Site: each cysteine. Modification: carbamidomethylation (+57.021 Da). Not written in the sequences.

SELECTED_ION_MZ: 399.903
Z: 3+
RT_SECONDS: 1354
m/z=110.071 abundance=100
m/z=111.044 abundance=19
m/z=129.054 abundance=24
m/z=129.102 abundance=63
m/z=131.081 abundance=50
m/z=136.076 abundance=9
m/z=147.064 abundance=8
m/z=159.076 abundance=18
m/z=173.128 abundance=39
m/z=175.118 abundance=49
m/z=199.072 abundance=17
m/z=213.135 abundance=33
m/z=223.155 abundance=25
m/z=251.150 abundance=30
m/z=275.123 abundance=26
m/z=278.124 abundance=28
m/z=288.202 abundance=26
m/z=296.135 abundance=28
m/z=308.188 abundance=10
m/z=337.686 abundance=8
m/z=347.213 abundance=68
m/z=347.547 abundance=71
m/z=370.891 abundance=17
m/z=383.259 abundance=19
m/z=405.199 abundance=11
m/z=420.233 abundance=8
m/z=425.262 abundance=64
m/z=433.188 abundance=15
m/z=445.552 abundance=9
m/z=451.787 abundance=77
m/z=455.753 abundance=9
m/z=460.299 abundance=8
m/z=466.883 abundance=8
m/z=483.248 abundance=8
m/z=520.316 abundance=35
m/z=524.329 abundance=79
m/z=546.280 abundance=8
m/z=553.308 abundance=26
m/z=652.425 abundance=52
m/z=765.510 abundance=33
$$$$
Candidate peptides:
1. SAHHLKVHLR (confidence 0.99)
Matched intensity: 77%
Bonds covered: 9 of 9
Species: Homo sapiens
Stretches of unproven order: none
Fragment assignments: {"imm H": 110.071, "y4": 524.329, "y7++": 451.787, "y8+++ isotope": 347.547, "y8+++": 347.213, "y3": 425.262, "y5": 652.425, "a2": 131.081, "y1": 175.118, "y8++": 520.316, "y6": 765.510, "y3++": 213.135, "int(HL)": 251.150, "b3-H2O": 278.124, "b3": 296.135, "y2": 288.202, "int(HH)": 275.123, "int(HL-CO)": 223.155, "y6++": 383.259, "b2": 159.076, "y9+++": 370.891, "b8++": 455.753, "b6++": 337.686, "b5": 546.280}

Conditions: Sample from Homo sapiens. Enzyme used for proteolysis: trypsin. Dissociation method: HCD.